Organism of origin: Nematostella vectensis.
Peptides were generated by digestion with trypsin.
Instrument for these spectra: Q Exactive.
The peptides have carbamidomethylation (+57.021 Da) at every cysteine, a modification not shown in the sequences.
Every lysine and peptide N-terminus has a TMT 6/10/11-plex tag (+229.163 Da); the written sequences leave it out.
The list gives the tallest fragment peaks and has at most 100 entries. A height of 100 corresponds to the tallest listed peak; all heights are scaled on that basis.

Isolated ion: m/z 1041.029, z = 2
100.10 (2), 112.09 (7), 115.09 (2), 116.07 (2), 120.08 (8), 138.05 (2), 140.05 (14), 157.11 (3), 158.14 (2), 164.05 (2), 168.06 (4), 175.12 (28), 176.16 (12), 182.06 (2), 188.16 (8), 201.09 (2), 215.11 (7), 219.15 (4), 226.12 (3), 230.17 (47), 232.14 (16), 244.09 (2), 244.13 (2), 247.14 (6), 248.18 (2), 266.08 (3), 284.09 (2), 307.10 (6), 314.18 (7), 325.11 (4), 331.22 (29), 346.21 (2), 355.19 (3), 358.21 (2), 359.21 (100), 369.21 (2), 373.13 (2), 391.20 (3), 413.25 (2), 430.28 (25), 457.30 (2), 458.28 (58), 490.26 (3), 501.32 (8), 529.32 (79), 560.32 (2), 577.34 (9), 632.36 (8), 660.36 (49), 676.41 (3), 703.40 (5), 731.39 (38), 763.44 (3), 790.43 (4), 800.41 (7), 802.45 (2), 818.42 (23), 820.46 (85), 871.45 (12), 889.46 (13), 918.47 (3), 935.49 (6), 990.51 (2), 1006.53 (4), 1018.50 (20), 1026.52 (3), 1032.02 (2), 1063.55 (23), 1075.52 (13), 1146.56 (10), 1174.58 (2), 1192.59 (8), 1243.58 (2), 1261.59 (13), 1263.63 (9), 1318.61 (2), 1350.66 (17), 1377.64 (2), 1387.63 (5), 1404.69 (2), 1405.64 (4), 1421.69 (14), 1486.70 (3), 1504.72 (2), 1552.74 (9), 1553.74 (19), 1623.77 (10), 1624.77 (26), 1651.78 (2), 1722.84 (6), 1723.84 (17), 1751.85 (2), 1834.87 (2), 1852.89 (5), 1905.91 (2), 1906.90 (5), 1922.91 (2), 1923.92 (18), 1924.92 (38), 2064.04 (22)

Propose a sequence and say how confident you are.
1. EVAMASAEGADGSVFVVGR: near certain

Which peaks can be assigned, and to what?
y1 175.12
y2 232.14
y5 577.34
y6 676.41
y7 763.44
y8 820.46
y9 935.49
y10 1006.53
y11 1063.55
y12 1192.59
y13 1263.63
y14 1350.66
y15 1421.69
y16 1552.74
y17 1623.77
y18 1722.84
b1 359.21
b2 458.28
b3 529.32
b4 660.36
b5 731.39
b6 818.42
b7 889.46
b8 1018.50
b9 1075.52
b10 1146.56
b11 1261.59
b12 1318.61
b13 1405.64
b14 1504.72
b15 1651.78
y1-18 157.11
y2-17 215.11
y3-17 314.18
y4-17 413.25
y5-17 560.32
y8-18 802.45
y9-17 918.47
y12-18 1174.58
b6-18 800.41
b7-18 871.45
b11-18 1243.58
b13-18 1387.63
b14-18 1486.70
a1 331.22
a3 501.32
a4 632.36
a5 703.40
a6 790.43
a8 990.51
a13 1377.64
p-18(2+) 1032.02
internal AE 201.09
internal VF-28 219.15
internal GSV-18 226.12
internal GAD 244.09
internal GSV 244.13
internal VF 247.14
internal VFV 346.21
internal EGAD 373.13
internal GSVF 391.20
immonium R-17 112.09
immonium F 120.08
cleaved tag 230.17

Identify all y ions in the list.
y1, y2, y5, y6, y7, y8, y9, y10, y11, y12, y13, y14, y15, y16, y17 and y18.

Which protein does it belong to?
SCP domain-containing protein (NEMVEDRAFT_v1g196778, A7RGC8), residues 110 to 128.

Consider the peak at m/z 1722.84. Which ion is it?
m/z 1722.84 is identified as y18, representing the last 18 residues (VAMASAEGADGSVFVVGR), charge 1+.

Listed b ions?
b1, b2, b3, b4, b5, b6, b7, b8, b9, b10, b11, b12, b13, b14 and b15.